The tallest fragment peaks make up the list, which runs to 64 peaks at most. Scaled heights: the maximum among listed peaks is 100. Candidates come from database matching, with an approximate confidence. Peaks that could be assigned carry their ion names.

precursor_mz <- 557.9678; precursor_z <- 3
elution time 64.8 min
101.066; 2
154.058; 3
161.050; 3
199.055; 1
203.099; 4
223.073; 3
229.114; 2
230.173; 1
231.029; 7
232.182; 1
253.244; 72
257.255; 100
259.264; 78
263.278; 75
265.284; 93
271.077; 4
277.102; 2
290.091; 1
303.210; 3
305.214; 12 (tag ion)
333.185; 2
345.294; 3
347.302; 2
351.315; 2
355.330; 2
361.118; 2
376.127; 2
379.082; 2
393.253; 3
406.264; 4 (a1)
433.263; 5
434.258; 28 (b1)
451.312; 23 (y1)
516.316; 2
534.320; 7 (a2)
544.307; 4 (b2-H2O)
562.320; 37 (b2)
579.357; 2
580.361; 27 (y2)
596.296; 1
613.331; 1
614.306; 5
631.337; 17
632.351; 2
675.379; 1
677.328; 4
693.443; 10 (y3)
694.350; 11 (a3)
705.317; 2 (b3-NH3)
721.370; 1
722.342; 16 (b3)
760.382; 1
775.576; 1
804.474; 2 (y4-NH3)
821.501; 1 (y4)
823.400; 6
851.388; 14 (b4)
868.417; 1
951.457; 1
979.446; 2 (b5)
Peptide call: (tmtpro)-EQC(cam)EQLEK(tmtpro)
Estimated probability: 0.99
Not ruled out: none in contention
Elemental formula: C58[13C]14H120N14[15N]4O24S
Calculated monoisotopic mass: 1670.8795 Da
Backbone bonds with an ion: 7 of 7
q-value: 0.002
Neutral mass: 1670.882 Da
Stretches of unproven order: none

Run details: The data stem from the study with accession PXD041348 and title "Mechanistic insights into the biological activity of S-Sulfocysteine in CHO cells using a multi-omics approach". The sample is from Cricetulus griseus. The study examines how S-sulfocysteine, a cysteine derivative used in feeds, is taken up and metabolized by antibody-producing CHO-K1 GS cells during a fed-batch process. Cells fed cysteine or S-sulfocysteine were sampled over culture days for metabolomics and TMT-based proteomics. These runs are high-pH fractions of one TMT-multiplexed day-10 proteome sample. Conditions of this sample: run type: fraction series; strain: CHO-K1 GS; material: cells; extract: tryptic peptides, high pH reversed-phase fraction; fraction: fraction 1. Digestion enzyme: trypsin. What were the spectra measured on? timsTOF Pro.